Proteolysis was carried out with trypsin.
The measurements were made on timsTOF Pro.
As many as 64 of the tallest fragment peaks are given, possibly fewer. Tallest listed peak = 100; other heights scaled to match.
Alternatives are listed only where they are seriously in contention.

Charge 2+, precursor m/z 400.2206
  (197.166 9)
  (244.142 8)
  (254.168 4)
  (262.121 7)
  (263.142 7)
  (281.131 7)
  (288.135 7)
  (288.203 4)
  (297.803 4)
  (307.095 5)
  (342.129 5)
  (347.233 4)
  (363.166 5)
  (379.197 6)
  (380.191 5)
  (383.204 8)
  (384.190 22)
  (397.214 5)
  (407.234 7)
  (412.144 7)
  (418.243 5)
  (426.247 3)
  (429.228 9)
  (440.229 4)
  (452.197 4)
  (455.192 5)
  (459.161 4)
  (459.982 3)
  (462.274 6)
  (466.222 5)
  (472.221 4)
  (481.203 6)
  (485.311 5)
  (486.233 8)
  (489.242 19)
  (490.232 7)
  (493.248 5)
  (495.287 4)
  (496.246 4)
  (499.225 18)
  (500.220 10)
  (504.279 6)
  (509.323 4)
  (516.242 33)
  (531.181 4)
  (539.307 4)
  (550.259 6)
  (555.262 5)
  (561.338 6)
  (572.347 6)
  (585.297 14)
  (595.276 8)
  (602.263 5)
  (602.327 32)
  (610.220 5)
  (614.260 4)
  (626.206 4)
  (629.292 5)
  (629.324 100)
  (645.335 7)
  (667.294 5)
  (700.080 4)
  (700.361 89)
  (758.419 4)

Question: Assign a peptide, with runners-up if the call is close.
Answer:
1. VAIDPER: highly likely

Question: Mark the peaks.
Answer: y5 (629.324); y6 (700.361); y4 (516.242); y3-NH3 (384.190); y3-H2O (383.204); int. DPE (342.129)

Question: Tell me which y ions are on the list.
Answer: y4, y5 and y6.

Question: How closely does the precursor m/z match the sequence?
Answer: The calculated m/z is 400.2191, so the error is +3.8 ppm.